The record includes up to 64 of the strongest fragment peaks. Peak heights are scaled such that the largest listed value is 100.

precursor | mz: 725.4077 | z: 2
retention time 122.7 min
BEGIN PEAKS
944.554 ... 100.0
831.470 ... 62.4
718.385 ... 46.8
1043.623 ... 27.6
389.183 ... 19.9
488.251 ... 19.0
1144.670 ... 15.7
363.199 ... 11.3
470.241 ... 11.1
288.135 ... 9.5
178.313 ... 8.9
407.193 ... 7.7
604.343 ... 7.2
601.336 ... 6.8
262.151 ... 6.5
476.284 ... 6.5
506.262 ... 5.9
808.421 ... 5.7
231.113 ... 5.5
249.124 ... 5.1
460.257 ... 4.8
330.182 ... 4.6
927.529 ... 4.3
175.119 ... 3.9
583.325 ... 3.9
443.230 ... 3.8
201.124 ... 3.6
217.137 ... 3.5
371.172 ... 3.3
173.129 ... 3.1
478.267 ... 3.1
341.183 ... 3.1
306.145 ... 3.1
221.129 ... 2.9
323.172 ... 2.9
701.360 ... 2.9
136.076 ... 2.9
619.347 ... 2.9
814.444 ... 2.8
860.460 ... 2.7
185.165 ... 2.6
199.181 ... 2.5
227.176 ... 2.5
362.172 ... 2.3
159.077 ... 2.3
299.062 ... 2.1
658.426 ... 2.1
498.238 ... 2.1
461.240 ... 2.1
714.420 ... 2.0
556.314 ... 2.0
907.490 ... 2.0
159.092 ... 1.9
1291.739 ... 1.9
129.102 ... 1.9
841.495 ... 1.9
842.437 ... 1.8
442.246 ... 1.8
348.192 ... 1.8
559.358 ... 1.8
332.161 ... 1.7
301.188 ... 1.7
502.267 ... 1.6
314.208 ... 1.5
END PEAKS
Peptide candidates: {"GTFTVILNQLTSR": "high, 99%"}
Modified residues: none; Calculated monoisotopic mass: 1448.7987 Da; Error: +1.5 ppm; Cleavages seen: 11 of 12; Source protein: Polymeric immunoglobulin receptor (PIGR, P01833); Observed mass: 1448.801 Da; Stretches of unproven order: G1-T2
Fragment annotation:
BEGIN PEAKS
944.554 ... 100.0 = y8
831.470 ... 62.4 = y7
718.385 ... 46.8 = y6
1043.623 ... 27.6 = y9
389.183 ... 19.9 = b4-H2O
488.251 ... 19.0 = b5-H2O
1144.670 ... 15.7 = y10
363.199 ... 11.3 = y3
470.241 ... 11.1 = ?
288.135 ... 9.5 = b3-H2O
178.313 ... 8.9 = ?
407.193 ... 7.7 = b4
604.343 ... 7.2 = y5
601.336 ... 6.8 = b6-H2O
262.151 ... 6.5 = y2
476.284 ... 6.5 = y4
506.262 ... 5.9 = b5
808.421 ... 5.7 = ?
231.113 ... 5.5 = TF-H2O internal
249.124 ... 5.1 = TF internal
460.257 ... 4.8 = ?
330.182 ... 4.6 = FTV-H2O internal
927.529 ... 4.3 = y8-NH3
175.119 ... 3.9 = y1
583.325 ... 3.9 = ?
443.230 ... 3.8 = ?
201.124 ... 3.6 = TV internal
217.137 ... 3.5 = ?
371.172 ... 3.3 = ?
173.129 ... 3.1 = TV-CO internal
478.267 ... 3.1 = a5
341.183 ... 3.1 = ?
306.145 ... 3.1 = b3
221.129 ... 2.9 = TF-CO internal
323.172 ... 2.9 = ?
701.360 ... 2.9 = y6-NH3
136.076 ... 2.9 = ?
619.347 ... 2.9 = b6
814.444 ... 2.8 = y7-NH3
860.460 ... 2.7 = ?
185.165 ... 2.6 = ?
199.181 ... 2.5 = IL-CO internal
227.176 ... 2.5 = IL internal
362.172 ... 2.3 = ?
159.077 ... 2.3 = b2
299.062 ... 2.1 = ?
658.426 ... 2.1 = ?
498.238 ... 2.1 = ?
461.240 ... 2.1 = ?
714.420 ... 2.0 = b7-H2O
556.314 ... 2.0 = ?
907.490 ... 2.0 = ?
159.092 ... 1.9 = ?
1291.739 ... 1.9 = y11
129.102 ... 1.9 = ?
841.495 ... 1.9 = ?
842.437 ... 1.8 = ?
442.246 ... 1.8 = ?
348.192 ... 1.8 = FTV internal
559.358 ... 1.8 = ?
332.161 ... 1.7 = ?
301.188 ... 1.7 = ?
502.267 ... 1.6 = ?
314.208 ... 1.5 = TVI internal
END PEAKS

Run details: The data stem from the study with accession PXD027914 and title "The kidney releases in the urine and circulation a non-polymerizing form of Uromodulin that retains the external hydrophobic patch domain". The biological source of the sample is Homo sapiens. Sample conditions: method: Orbitrap Fusion Lumos, trypsin digest, EThcD. Digestion was done with trypsin. The data were collected using HCD fragmentation.